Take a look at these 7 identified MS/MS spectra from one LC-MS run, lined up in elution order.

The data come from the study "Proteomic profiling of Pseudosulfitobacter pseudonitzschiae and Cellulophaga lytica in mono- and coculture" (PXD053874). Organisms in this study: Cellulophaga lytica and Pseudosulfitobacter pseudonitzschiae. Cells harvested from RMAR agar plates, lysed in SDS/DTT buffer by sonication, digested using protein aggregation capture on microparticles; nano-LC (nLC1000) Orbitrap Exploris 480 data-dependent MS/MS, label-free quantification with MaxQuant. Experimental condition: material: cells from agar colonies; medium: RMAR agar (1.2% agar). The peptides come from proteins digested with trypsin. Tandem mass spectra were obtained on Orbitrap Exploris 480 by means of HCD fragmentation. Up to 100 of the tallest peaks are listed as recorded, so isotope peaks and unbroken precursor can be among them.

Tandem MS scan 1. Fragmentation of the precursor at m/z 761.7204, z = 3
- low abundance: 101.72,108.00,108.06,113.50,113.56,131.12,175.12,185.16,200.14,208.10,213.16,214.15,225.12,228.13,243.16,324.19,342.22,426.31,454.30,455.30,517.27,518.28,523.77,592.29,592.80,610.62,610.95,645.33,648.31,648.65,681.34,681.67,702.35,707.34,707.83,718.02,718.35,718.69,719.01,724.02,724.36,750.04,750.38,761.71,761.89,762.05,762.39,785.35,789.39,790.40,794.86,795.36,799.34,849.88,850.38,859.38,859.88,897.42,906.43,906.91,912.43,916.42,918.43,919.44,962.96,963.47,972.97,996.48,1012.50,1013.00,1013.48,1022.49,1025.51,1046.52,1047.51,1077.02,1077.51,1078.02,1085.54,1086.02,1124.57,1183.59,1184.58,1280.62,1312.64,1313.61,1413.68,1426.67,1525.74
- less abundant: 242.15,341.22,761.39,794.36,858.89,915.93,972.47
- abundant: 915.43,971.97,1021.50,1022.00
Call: IQVILEC[+71.0371]TEHKESGQPGTSR
Confidence: 0.90
Species: Cellulophaga lytica
Measured neutral mass: 2282.139 Da
Peak labels: y1+ (175.12), int(VI-CO) (185.16), int(QV-CO) (200.14), int(VI) (213.16), a2+ (214.15), b2-NH3+ (225.12), int(QV) (228.13), b2+ (242.15), b2+ isotope (243.16), b3-NH3+ (324.19), b3+ (341.22), b3+ isotope (342.22), a4+ (426.31), b4+ (454.30), y5+ (517.27), y10++ (523.77), y11++ (592.29), y6+ (645.33), y17+++ (648.31), y17+++ isotope (648.65), y18+++ (681.34), y18+++ isotope (681.67), y7+ (702.35), y13++ (707.34), y13++ isotope (707.83), y19+++ (724.02), y19+++ isotope (724.36), prec+++ (761.71), prec+++ isotope (762.05), y8+ (789.39), y14++ (794.36), y14++ isotope (794.86), y14++ 2nd isotope (795.36), y15-H2O++ (849.88), y15-H2O++ isotope (850.38), y15++ (858.89), y15++ isotope (859.38), y16-H2O++ (906.43), y16-NH3++ (906.91), y16++ (915.43), y16++ isotope (915.93), y16++ 2nd isotope (916.42), y9+ (918.43), y17-H2O++ (962.96), y17-H2O++ isotope (963.47), y17++ (971.97), y17++ isotope (972.47), y17++ 2nd isotope (972.97), y18-H2O++ (1012.50), y18-H2O++ isotope (1013.00), y18++ (1021.50), y18++ isotope (1022.00), y10+ (1046.52), y19-NH3++ (1077.02), y19++ (1085.54), y11+ (1183.59), y11+ isotope (1184.58), y12+ (1312.64), y13+ (1413.68)

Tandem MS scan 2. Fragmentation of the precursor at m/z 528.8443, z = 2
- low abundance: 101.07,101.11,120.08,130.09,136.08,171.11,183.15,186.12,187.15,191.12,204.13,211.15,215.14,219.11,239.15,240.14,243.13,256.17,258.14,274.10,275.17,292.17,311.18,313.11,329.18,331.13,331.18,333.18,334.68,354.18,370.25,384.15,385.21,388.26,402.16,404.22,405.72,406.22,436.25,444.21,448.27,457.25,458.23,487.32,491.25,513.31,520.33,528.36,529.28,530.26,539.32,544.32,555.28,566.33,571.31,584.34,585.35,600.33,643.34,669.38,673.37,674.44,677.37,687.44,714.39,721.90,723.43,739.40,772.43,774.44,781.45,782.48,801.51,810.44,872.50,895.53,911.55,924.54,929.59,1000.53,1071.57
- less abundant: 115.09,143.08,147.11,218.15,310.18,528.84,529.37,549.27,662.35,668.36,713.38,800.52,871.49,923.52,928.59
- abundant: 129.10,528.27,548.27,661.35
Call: KQLSLVLAGK
Confidence: 0.90
Intensity explained: 21%
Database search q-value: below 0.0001
Species: Cellulophaga lytica
Measured neutral mass: 1055.674 Da
Order not shown by the fragments: S4-L5
Peak labels: immonium Q (101.07), a1+ (101.11), y1-H2O+ (129.10), y1-NH3+ (130.09), y1+ (147.11), y2-H2O+ (186.12), y2+ (204.13), b2-H2O+ (239.15), b2-NH3+ (240.14), y3-NH3+ (258.14), y3+ (275.17), b3+ (370.25), y4+ (388.26), y5+ (487.32), prec-NH3++ (520.33), prec++ (528.84), y7+ (687.44), y8+ (800.52), y9-NH3+ (911.55), y9+ (928.59), y9+ isotope (929.59)
Likely also present: AALEKAEPLLGSADAK, charge 3, m/z 528.63; its peaks: b2+ (143.08), y2+ (218.15), b3+ (256.17), y3+ (333.18), b4+ (385.21), y4+ (404.22), y5+ (491.25), b5+ (513.31), y6+ (548.27), b6+ (584.34), y7+ (661.35), b7+ (713.38), b8+ (810.44), y9+ (871.49), b9+ (923.52), y10+ (1000.53), y11+ (1071.57)

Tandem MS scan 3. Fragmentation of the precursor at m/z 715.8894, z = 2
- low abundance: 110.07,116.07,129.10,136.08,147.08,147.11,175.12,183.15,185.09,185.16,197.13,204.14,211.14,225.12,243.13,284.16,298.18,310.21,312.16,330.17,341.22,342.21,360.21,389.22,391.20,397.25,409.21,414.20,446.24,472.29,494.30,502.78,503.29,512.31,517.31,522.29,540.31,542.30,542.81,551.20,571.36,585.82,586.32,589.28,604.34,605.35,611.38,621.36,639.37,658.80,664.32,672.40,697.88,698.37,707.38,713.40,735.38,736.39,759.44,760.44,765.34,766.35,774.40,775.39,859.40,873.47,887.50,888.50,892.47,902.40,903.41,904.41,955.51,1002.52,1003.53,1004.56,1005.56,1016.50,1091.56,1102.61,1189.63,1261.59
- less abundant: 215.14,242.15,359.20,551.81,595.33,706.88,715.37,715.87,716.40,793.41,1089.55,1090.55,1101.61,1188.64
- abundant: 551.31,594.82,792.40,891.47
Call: ELSPLVGMSKGQGK
Confidence: 0.99
Intensity explained: 68%
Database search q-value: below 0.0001
Species: Cellulophaga lytica
Measured neutral mass: 1429.764 Da
Order not shown by the fragments: E1-L2, G11-Q12
Peak labels: y1-H2O+ (129.10), y1+ (147.11), int(PL-CO) (183.15), int(SP) (185.09), y2+ (204.14), int(PL) (211.14), a2+ (215.14), b2-H2O+ (225.12), b2+ (243.13), int(LSP) (298.18), int(PLV) (310.21), b3-H2O+ (312.16), b3+ (330.17), y4+ (389.22), int(SPLV) (397.25), b4-H2O+ (409.21), y9++ (446.24), y10++ (502.78), y10++ isotope (503.29), a5+ (512.31), y5+ (517.31), b5-H2O+ (522.29), b5+ (540.31), y11-H2O++ (542.30), y11-H2O++ isotope (542.81), y11++ (551.31), y11++ isotope (551.81), y12-H2O++ (585.82), y12-H2O++ isotope (586.32), y12++ (594.82), y12++ isotope (595.33), y6+ (604.34), a6+ (611.38), b6-H2O+ (621.36), b6+ (639.37), prec-H2O++ (706.88), prec-H2O++ isotope (707.38), y7+ (735.38), y7+ isotope (736.39), y8-H2O+ (774.40), y8+ (792.40), y8+ isotope (793.41), y9-H2O+ (873.47), y9+ (891.47), y9+ isotope (892.47), y10+ (1004.56), y10+ isotope (1005.56), y11+ (1101.61), y11+ isotope (1102.61), y12+ (1188.64), y12+ isotope (1189.63)

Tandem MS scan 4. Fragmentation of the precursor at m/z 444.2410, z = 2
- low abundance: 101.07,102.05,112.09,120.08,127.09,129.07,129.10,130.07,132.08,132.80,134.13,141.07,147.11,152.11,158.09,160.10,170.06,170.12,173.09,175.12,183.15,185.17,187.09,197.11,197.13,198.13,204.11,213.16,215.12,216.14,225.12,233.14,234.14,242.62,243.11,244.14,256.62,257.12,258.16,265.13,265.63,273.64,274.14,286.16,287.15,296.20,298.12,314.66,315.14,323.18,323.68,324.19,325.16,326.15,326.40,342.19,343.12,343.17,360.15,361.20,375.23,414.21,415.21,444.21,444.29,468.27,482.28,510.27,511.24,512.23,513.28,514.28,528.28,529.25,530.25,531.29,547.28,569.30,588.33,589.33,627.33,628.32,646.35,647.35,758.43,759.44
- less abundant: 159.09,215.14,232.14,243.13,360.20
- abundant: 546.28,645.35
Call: ELVWQGR
Confidence: 0.99
Intensity explained: 86%
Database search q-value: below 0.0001
Species: Cellulophaga lytica
Measured neutral mass: 886.467 Da
Order not shown by the fragments: none
Peak labels: immonium Q (101.07), a1+ (102.05), immonium R-NH3 (112.09), y1-NH3+ (158.09), immonium W (159.09), immonium W isotope (160.10), y1+ (175.12), int(LV-CO) (185.17), int(LV) (213.16), y2-NH3+ (215.12), a2+ (215.14), a2+ isotope (216.14), b2-H2O+ (225.12), y2+ (232.14), y2+ isotope (233.14), b2+ (243.13), b2+ isotope (244.14), int(VW-CO) (258.16), y4-NH3++ (265.13), y4-NH3++ isotope (265.63), y4++ (273.64), y4++ isotope (274.14), int(VW) (286.16), y5-NH3++ (314.66), int(WQ) (315.14), y5++ (323.18), y5++ isotope (323.68), b3-H2O+ (324.19), y3-NH3+ (343.17), y3+ (360.20), y3+ isotope (361.20), int(VWQ) (414.21), b4-H2O+ (510.27), b4+ (528.28), y4-NH3+ (529.25), y4-NH3+ isotope (530.25), y4+ (546.28), y4+ isotope (547.28), y5-NH3+ (628.32), y5+ (645.35), y5+ isotope (646.35), y5+ 2nd isotope (647.35), y6+ (758.43)

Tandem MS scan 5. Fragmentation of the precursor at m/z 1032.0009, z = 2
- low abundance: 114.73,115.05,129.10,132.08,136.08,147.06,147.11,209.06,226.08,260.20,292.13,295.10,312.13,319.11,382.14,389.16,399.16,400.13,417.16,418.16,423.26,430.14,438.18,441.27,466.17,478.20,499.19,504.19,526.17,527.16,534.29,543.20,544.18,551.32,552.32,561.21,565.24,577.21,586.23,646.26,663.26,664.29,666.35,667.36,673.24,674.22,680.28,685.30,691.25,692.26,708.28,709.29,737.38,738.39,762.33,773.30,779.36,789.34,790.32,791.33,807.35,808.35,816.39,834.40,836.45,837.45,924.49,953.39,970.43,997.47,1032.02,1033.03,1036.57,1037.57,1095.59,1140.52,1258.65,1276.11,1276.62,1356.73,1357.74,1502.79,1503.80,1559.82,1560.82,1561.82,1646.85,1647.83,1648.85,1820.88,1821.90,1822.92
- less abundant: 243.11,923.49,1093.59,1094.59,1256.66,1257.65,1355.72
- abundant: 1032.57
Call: NQC[+71.0371]SGFVYGISVADQYIK
Confidence: 0.90
Species: Cellulophaga lytica
Measured neutral mass: 2061.987 Da
Peak labels: y1-H2O+ (129.10), immonium Y (136.08), y1+ (147.11), b2-NH3+ (226.08), b2+ (243.11), y2+ (260.20), int(QY) (292.13), int(C[+71.0371]SG) (319.11), a3+ (389.16), b3-NH3+ (400.13), b3+ (417.16), b3+ isotope (418.16), y3+ (423.26), int(C[+71.0371]SGF) (466.17), int(ADQY) (478.20), b4+ (504.19), y4-NH3+ (534.29), b5-H2O+ (543.20), b5-NH3+ (544.18), y4+ (551.32), y4+ isotope (552.32), b5+ (561.21), y5+ (666.35), a6+ (680.28), b6-NH3+ (691.25), b6-NH3+ isotope (692.26), b6+ (708.28), y6+ (737.38), y6+ isotope (738.39), b7-H2O+ (789.34), b7-NH3+ (790.32), b7-NH3+ isotope (791.33), b7+ (807.35), b7+ isotope (808.35), y7+ (836.45), y7+ isotope (837.45), y8+ (923.49), y8+ isotope (924.49), b8-NH3+ (953.39), y9+ (1036.57), y9+ isotope (1037.57), y10+ (1093.59), y10+ isotope (1094.59), y10+ 2nd isotope (1095.59), b10+ (1140.52), y11+ (1256.66), y11+ isotope (1257.65), y11+ 2nd isotope (1258.65), y12+ (1355.72), y12+ isotope (1356.73), y12+ 2nd isotope (1357.74), y13+ (1502.79), y13+ isotope (1503.80), y14+ (1559.82), y14+ isotope (1560.82), y14+ 2nd isotope (1561.82), y15+ (1646.85), y16+ (1820.88), y16+ isotope (1821.90)

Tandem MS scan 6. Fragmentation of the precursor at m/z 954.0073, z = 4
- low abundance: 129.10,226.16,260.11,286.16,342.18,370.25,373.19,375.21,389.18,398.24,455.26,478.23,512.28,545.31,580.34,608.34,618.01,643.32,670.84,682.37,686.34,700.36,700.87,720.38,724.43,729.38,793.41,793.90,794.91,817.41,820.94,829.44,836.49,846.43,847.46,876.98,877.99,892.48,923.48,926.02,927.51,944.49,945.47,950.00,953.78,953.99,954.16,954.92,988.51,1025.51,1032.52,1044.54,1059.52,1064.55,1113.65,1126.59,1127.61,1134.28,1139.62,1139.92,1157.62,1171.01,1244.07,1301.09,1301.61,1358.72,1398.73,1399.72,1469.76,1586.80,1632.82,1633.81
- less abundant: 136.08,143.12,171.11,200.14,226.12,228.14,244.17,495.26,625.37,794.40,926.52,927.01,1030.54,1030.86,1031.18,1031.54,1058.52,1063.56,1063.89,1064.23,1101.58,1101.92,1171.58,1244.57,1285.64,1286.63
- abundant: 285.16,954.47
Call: GLNINLVGAAEQTTSKAVLSNVYAINLNDFHGIMPK
Confidence: 0.99
Intensity explained: 47%
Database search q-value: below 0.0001
Species: Cellulophaga lytica
Measured neutral mass: 3812.000 Da
Order not shown by the fragments: G1-L2, G8-S15, K16-S20, N21-V22, Y23-A24, G32-I33, P35-K36
Peak labels: y1-H2O+ (129.10), immonium Y (136.08), a2+ (143.12), b2+ (171.11), int(KA) (200.14), y2-H2O+ (226.16), int(LN) (228.14), y2+ (244.17), b3+ (285.16), b3+ isotope (286.16), int(NIN) (342.18), a4+ (370.25), y3+ (375.21), b4+ (398.24), int(LNIN) (455.26), b5-NH3+ (495.26), b5+ (512.28), y5+ (545.31), b6-NH3+ (608.34), b6+ (625.37), y11++ (643.32), y6+ (682.37), b7+ (724.43), y7+ (829.44), y16++ (923.48), y8+ (944.49), y29+++ (1030.54), y29+++ isotope (1030.86), y9+ (1058.52), y9+ isotope (1059.52), y30+++ (1063.56), y30+++ isotope (1063.89), y30+++ 2nd isotope (1064.23), y19-NH3++ (1064.55), y10+ (1171.58), y11+ (1285.64), y12+ (1398.73), b15+ (1469.76), y14+ (1632.82)

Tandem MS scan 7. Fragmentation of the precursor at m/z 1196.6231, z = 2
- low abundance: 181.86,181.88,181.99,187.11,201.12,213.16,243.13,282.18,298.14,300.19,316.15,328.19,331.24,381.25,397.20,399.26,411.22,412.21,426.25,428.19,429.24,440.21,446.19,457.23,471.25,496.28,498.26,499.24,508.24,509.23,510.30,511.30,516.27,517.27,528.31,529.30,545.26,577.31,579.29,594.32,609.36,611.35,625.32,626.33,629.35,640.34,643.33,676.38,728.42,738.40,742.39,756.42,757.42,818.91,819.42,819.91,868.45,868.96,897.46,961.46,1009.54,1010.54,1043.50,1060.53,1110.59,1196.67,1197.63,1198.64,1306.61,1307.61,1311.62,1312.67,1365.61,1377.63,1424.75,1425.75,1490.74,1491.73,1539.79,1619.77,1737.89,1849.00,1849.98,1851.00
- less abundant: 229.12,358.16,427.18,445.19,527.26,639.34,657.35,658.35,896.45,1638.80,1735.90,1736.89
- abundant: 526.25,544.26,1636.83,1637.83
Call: DLESVIVPDINSTLGYVMDAIK
Confidence: 0.99
Intensity explained: 76%
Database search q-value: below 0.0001
Species: Cellulophaga lytica
Measured neutral mass: 2391.232 Da
Order not shown by the fragments: D1-L2, I10-S12, G15-Y16, M18-D19, A20-K22
Peak labels: int(SV) (187.11), a2+ (201.12), int(VI) (213.16), b2+ (229.12), int(LE) (243.13), int(SVI-H2O) (282.18), int(ESV-H2O) (298.14), int(SVI) (300.19), int(ESV) (316.15), y3+ (331.24), b3+ (358.16), int(SVIV) (399.26), b4-H2O+ (427.18), b4-H2O+ isotope (428.19), y4-NH3+ (429.24), b4+ (445.19), b4+ isotope (446.19), a5+ (516.27), a5+ isotope (517.27), b5-H2O+ (526.25), b5-H2O+ isotope (527.26), b5+ (544.26), b5+ isotope (545.26), y5+ (577.31), a6+ (629.35), b6-H2O+ (639.34), b6-H2O+ isotope (640.34), b6+ (657.35), b6+ isotope (658.35), y6+ (676.38), a7+ (728.42), b7-H2O+ (738.40), b7+ (756.42), b7+ isotope (757.42), y15++ (818.91), y15++ isotope (819.42), y16++ (868.45), y16++ isotope (868.96), y8+ (896.45), y8+ isotope (897.46), y9+ (1009.54), y9+ isotope (1010.54), y10+ (1110.59), y13+ (1424.75), y13+ isotope (1425.75), y14+ (1539.79), y15+ (1636.83), y15+ isotope (1637.83), y16+ (1735.90), y16+ isotope (1736.89), y16+ 2nd isotope (1737.89), y17+ (1849.00)